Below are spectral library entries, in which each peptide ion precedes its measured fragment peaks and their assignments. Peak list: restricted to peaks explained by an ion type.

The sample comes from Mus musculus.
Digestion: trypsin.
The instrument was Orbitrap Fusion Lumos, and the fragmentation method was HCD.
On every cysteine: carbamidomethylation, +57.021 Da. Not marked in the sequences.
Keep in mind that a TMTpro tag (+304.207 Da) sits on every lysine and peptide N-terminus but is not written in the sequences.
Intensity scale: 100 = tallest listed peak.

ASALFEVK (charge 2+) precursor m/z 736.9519
120.081:20 [immonium F]  305.215:51 [intact tag]
348.257:19 [a1]  376.253:42 [b1]
451.321:100 [y1]  463.286:17 [b2]
534.322:38 [b3]  550.390:48 [y2]
647.407:62 [b4]  679.434:28 [y3]
727.955:11 [precursor-H2O²⁺]  766.480:13 [a5]
794.473:46 [b5]  826.500:34 [y4]
923.516:71 [b6]  1022.583:35 [b7]
1097.661:25 [y7]
Probability: 0.99